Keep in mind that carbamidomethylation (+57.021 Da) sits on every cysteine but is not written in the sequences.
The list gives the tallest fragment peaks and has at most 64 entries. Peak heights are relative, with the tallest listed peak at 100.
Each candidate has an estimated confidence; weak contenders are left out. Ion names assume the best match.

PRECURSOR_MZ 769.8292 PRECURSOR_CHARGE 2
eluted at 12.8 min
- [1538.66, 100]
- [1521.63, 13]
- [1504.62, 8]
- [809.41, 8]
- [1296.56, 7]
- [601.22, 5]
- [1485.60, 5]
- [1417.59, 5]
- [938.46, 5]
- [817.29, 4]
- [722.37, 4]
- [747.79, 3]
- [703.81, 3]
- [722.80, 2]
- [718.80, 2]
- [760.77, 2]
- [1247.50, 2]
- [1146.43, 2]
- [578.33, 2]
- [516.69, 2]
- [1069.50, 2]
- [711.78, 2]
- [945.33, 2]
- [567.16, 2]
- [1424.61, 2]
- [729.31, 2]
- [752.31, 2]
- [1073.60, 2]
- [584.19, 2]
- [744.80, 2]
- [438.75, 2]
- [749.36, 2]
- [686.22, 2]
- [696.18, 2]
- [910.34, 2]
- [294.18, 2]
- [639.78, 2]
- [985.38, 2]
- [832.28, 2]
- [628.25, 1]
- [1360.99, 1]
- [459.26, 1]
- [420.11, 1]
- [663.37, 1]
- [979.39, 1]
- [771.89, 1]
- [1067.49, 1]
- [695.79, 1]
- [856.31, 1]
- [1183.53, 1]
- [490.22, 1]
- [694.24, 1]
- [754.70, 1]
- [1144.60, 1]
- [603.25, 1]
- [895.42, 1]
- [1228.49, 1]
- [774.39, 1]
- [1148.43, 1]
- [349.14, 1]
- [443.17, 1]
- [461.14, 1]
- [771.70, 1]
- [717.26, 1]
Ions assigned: 294.18 = y2 +FK | 578.33 = y5 +NAV | 722.37 = y7 +GS | 809.41 = y8 +S | 938.46 = y9 +E | 1067.49 = y10 +E | 1296.56 = y12 +ND | 1424.61 = y13 +Q | 601.22 = b5 | 817.29 = b7 +ES | 1146.43 = b11 | 639.78 = y12-H2O++ | 703.81 = y13-H2O++ | 584.19 = b5-NH3 | 856.31 = b8-H2O | 1228.49 = b12-NH3 | 1538.66 = precursor
Ranked matches:
- NQNDEESGSNAVFK [99%]
Mods: none; Chemical formula: C62H95N19O27; Mass error: -13.4 ppm; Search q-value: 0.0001; Protein's organism: Periconia digitata; Order not shown by the fragments: N3-D4, G8-S9, N10-A11, F13-K14

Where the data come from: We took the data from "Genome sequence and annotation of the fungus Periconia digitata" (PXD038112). Sampled organism(s): Periconia digitata. Proteins were cut into peptides with trypsin. Recorded on timsTOF Pro.